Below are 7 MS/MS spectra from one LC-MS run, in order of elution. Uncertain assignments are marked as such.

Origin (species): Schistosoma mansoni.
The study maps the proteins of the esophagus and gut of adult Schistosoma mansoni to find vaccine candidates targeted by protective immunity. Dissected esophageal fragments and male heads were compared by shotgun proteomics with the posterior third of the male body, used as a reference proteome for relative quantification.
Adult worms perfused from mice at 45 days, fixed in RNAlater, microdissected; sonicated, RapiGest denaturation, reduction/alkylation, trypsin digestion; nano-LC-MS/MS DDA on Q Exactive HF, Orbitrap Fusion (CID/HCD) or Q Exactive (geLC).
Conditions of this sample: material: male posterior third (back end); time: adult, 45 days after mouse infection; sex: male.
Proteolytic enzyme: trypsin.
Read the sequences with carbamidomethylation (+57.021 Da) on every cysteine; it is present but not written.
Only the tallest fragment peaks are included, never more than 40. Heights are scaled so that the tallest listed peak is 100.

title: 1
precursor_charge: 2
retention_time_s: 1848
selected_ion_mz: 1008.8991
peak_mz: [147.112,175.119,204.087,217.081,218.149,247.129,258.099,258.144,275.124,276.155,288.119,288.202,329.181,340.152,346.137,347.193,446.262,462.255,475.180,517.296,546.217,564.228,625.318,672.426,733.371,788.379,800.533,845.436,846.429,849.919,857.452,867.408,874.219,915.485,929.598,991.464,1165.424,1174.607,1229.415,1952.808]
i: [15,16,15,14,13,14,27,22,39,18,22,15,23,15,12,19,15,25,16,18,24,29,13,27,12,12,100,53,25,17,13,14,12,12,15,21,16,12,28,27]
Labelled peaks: 147.11: y1 +K; 276.16: y2 +E; 462.26: y4 +SV; 625.32: y5 +Y; 788.38: y6 +Y; 275.12: b2 +HH; 1229.42: b10; 258.14: y2-H2O; 1165.42: b10-CH4SO; 247.13: a2; 288.12: internal GET
Top hit: HHM(ox)M(ox)GETDEEYYSVEK
Estimated probability: 90%

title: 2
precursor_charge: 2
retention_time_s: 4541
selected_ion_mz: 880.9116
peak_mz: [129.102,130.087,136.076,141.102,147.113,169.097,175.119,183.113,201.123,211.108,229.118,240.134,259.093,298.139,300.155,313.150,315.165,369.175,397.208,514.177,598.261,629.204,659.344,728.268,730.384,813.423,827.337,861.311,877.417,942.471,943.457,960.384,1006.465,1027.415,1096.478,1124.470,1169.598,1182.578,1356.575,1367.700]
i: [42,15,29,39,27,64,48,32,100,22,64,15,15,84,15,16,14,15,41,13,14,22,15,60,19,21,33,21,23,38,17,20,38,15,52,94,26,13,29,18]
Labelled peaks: 175.12: y1 +R; 659.34: y5; 730.38: y6 +A; 877.42: y7 +M(ox); 1006.47: y8 +E; 259.09: b2 +EE; 813.42: y7-CH4SO
Top hit: EEAPTNLEM(ox)AQENLR
Estimated probability: 90%

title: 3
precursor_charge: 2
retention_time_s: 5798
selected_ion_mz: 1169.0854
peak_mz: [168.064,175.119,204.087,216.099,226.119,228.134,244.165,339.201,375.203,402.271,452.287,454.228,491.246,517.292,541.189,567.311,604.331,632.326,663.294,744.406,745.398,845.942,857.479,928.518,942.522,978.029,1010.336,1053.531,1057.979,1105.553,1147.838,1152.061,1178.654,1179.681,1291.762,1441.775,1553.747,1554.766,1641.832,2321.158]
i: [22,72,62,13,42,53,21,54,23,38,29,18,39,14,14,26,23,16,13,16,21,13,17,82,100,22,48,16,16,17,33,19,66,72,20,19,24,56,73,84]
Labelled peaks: 175.12: y1 +R; 744.41: y6; 857.48: y7 +L; 928.52: y8 +A; 1178.65: y10 +HI; 1641.83: y14; 216.10: b2 +QS
Top hit: QSIETHSNFDHIALAQQLER
Estimated probability: 90%

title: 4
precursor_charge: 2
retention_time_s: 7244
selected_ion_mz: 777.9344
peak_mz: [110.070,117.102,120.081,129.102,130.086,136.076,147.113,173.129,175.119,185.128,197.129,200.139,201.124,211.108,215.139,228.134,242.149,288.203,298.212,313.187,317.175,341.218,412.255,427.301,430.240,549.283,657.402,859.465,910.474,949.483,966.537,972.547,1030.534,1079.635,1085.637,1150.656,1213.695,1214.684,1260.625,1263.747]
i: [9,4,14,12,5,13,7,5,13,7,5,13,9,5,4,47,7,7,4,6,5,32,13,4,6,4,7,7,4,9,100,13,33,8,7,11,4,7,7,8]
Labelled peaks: 175.12: y1 +R; 288.20: y2 +L; 1030.53: y9; 228.13: b2 +VQ; 341.22: b3 +I; 412.26: b4 +A; 966.54: y9-CH4SO; 1150.66: y11-CH4SO; 1263.75: y12-CH4SO; 211.11: b2-NH3; 200.14: a2; 298.21: internal IAI; 313.19: internal QIA
Top hit: VQIAIPAQGM(ox)IELR
Estimated probability: 90%

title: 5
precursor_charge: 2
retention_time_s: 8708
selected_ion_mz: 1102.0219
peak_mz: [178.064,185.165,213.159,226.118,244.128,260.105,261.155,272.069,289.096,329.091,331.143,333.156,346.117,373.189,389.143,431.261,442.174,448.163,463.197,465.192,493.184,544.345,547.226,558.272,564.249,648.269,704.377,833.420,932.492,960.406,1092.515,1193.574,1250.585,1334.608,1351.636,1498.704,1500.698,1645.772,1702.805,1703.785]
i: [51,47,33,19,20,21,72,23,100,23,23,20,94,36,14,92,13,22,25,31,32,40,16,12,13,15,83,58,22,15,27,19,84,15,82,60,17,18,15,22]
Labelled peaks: 261.16: y2 +NK; 431.26: y4 +GI; 544.35: y5 +L; 704.38: y6 +C; 833.42: y7 +E; 932.49: y8 +V; 1092.52: y9 +C; 1193.57: y10 +T; 1250.59: y11 +G; 1351.64: y12 +T; 1498.70: y13 +F; 1645.77: y14 +F; 1702.81: y15 +G; 213.16: b2 +LV; 373.19: b3 +C; 558.27: b5 +QG; 244.13: y2-NH3; 1334.61: y12-NH3; 185.17: a2; 260.11: internal VC; 289.10: internal CQ; 331.14: internal CLG; 333.16: internal QGF; 346.12: internal CQG; 493.18: internal CQGF
Top hit: LVCQGFFTGTCVECLGINK
Estimated probability: 99%

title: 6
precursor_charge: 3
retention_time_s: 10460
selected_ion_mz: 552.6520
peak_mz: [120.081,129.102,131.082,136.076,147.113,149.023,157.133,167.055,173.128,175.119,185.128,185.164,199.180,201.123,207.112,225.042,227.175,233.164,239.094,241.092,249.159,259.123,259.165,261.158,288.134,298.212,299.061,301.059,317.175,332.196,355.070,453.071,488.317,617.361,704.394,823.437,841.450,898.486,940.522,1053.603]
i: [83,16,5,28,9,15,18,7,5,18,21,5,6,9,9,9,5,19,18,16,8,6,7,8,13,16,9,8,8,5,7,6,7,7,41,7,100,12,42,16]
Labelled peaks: 175.12: y1 +R; 488.32: y4 +LLS; 617.36: y5 +E; 704.39: y6 +S; 841.45: y7 +H; 940.52: y8 +V; 1053.60: y9 +L; 823.44: y7-H2O; 288.13: b3-H2O; 131.08: a2; 157.13: internal IA-CO; 173.13: internal LS-CO; 185.13: internal IA; 199.18: internal LL-CO; 201.12: internal LS; 227.18: internal LL; 233.16: internal FI-CO; 261.16: internal FI; 298.21: internal IAL; 332.20: internal FIA; 120.08: imm F
Top hit: ASFIALLVHSELLSR
Estimated probability: 99%

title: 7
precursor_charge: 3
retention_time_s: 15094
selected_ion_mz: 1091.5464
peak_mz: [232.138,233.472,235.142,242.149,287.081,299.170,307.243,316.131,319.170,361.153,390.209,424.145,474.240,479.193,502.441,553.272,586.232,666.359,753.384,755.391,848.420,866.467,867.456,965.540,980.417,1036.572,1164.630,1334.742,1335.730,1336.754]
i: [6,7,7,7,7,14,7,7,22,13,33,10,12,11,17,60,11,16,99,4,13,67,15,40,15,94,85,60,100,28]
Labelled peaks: 232.14: y2 +GR; 319.17: y3 +S; 390.21: y4 +A; 553.27: y5 +Y; 666.36: y6 +L; 753.38: y7 +S; 866.47: y8 +L
Top hit: MAEIM(ox)FEQFHAPAVYISIQAILSLYASGR
Estimated probability: 75%
Also possible: M(ox)AEIMFEQFHAPAVYISIQAILSLYASGR [15%]